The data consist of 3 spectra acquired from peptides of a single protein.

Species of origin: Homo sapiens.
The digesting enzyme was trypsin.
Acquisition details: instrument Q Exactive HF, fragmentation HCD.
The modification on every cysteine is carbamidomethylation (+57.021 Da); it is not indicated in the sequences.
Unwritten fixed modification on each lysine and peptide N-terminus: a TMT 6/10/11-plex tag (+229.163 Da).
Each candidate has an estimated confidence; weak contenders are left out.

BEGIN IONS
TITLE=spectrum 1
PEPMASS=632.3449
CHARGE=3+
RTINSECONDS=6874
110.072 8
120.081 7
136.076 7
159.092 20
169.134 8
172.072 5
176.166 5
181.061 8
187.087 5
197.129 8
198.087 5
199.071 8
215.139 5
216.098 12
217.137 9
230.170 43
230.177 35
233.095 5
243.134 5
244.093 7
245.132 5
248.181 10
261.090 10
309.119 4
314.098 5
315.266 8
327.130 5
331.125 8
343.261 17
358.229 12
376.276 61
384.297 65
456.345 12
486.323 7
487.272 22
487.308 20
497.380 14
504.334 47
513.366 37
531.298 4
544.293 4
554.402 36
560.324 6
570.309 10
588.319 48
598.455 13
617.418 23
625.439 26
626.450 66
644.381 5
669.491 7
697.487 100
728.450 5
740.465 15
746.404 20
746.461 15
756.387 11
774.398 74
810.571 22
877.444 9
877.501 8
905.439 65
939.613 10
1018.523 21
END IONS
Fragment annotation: y1 (376.276), y2 (504.334), y3 (617.418), y4 (746.461), y5 (877.501), b1 (358.229), b2 (487.272), b3 (588.319), b4 (774.398), b5 (905.439), b6 (1018.523), y2-H2O (486.323), y2-NH3 (487.308), y4-H2O (728.450), b3-H2O (570.309), b4-H2O (756.387), a3 (560.324), a4 (746.404), a5 (877.444), immonium W (159.092), intact tag (230.170)
Sequences that fit:
1) QETWMLMELQK (confident)

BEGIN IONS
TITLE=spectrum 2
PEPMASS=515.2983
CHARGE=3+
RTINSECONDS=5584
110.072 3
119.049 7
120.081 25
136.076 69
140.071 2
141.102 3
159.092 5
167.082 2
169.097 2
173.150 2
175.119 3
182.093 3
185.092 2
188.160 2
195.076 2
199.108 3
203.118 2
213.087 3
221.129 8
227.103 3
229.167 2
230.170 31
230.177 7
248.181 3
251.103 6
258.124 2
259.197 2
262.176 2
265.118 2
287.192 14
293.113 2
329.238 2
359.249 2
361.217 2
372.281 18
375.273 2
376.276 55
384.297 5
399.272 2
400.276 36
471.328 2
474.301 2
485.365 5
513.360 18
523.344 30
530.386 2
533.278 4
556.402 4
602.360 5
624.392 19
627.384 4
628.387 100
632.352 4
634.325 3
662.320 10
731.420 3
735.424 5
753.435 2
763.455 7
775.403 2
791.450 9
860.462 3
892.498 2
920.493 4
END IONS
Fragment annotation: y1 (376.276), y2 (523.344), y2^2+ (262.176), y3 (624.392), y4 (753.435), b1 (287.192), b2 (400.276), b3 (513.360), b4 (628.387), b5 (791.450), b6 (920.493), y1-NH3 (359.249), y4-H2O (735.424), a1 (259.197), a2 (372.281), a3 (485.365), a5 (763.455), a6 (892.498), YE-CO internal (265.118), YE internal (293.113), immonium F (120.081), immonium Y (136.076), intact tag (230.170)
Sequences that fit:
1) GLIDYETFK (confident)

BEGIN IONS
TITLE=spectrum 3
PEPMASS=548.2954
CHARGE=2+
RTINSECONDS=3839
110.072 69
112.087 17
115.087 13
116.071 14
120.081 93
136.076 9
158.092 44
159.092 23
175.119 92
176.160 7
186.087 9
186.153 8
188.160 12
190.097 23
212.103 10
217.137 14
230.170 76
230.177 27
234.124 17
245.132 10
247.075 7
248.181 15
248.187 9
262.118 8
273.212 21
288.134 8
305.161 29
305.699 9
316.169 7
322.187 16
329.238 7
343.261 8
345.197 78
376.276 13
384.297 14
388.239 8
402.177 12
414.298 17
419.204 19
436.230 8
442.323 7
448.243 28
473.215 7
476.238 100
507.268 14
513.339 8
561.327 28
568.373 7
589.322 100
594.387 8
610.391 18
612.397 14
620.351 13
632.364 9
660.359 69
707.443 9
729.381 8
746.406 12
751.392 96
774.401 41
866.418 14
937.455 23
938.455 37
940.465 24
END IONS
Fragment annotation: y1 (175.119), y2 (322.187), y3 (436.230), y4 (507.268), y5 (620.351), y6 (751.392), b1 (345.197), b2 (476.238), b3 (589.322), b4 (660.359), b5 (774.401), y1-NH3 (158.092), y2-NH3 (305.161), y3-NH3 (419.204), a2 (448.243), a3 (561.327), a4 (632.364), a5 (746.406), AN internal (186.087), ML-CO internal (217.137), NF-CO internal (234.124), ML internal (245.132), NF internal (262.118), MLA internal (316.169), immonium R-NH3 (112.087), immonium F (120.081), intact tag (230.170)
Sequences that fit:
1) DMLANFR (confident)

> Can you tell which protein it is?
Desmoplakin (DSP, P15924).